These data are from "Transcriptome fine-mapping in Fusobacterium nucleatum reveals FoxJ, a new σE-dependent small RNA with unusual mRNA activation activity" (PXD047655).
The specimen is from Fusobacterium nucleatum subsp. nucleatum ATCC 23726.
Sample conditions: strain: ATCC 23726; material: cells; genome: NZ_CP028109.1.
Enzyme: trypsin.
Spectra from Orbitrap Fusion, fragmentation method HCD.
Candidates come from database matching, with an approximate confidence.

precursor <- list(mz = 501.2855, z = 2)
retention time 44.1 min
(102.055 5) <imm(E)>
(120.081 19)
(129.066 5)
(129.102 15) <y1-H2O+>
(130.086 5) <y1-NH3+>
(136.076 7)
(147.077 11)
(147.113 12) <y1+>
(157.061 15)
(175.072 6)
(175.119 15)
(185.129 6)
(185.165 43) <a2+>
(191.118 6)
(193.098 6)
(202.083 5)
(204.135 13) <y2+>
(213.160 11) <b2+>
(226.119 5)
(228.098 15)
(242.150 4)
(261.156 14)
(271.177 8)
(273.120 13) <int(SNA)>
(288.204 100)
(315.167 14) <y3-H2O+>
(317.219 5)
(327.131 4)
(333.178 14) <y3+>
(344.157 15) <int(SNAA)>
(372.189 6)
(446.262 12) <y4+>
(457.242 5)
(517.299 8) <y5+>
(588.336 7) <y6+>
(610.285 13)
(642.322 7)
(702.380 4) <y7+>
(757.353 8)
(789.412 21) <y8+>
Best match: VLSNAAIEGK
Confidence: 0.99
Close rivals: none close
Modifications: none | Formula: C43H76N12O15 | Monoisotopic mass: 1000.5553 Da | Mass error: +1.1 ppm | Intensity explained: 42% | Backbone bonds with an ion: 8 of 9 | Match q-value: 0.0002 | From protein: DNA-directed RNA polymerase subunit beta' (rpoC, Q8RHI7) | Neutral mass: 1000.556 Da | Order not shown by the fragments: V1-L2